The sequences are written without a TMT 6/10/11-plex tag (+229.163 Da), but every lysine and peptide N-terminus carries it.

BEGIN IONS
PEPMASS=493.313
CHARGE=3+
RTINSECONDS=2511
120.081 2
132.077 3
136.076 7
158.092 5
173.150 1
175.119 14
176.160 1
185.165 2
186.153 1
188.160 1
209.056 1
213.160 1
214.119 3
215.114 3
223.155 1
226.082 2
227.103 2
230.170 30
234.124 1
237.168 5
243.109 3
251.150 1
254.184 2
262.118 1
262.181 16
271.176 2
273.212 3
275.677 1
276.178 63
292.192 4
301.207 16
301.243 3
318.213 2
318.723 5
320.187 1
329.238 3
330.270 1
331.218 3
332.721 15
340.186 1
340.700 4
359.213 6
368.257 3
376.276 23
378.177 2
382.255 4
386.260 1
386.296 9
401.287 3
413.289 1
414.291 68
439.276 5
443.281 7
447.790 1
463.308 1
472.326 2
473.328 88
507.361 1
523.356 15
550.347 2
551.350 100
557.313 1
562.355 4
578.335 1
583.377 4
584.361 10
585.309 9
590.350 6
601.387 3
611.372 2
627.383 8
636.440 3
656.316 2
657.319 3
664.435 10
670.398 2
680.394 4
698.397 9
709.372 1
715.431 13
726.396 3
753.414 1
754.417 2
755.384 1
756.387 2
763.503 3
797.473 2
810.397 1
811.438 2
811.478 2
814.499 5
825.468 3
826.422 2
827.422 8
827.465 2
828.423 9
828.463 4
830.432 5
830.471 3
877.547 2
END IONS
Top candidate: AIHIVNQPK - 99%
Modifications: only the fixed ones | Chemical formula: C62[13C]8H118N16[15N]2O16 | Matched intensity: 71% | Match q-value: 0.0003
Fragment ions: 551.350 [b3] | 473.328 [y2] | 414.291 [b2] | 276.178 [b3 2+] | 230.170 [whole tag] | 376.276 [y1] | 301.207 [b1] | 523.356 [a3] | 332.721 [b4 2+] | 715.431 [y4] | 584.361 [y3-NH3] | 664.435 [b4] | 386.296 [a2] | 698.397 [y4-NH3] | 237.168 [y2 2+] | 439.276 [b6 2+] | 814.499 [y5] | 382.255 [b5 2+] | 583.377 [y3-H2O] | 273.212 [a1] | 243.109 [internal NQ] | 601.387 [y3] | 214.119 [internal VN] | 215.114 [internal NQ-CO] | 763.503 [b5] | 636.440 [a4] | 797.473 [y5-NH3] | 185.165 [internal IV-CO] | 877.547 [b6] | 213.160 [internal IV] | 251.150 [internal IH] | 223.155 [internal IH-CO]

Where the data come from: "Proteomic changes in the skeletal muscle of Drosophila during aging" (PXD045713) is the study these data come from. The sample was sourced from Drosophila melanogaster. Recorded for this sample: run type: fraction series; strain: w1118; material: thorax (skeletal muscle), male; mixed conditions: age 1 week and 8 weeks; fraction: 3. The protease here was trypsin. Instrument: Orbitrap Fusion (fragmentation by HCD).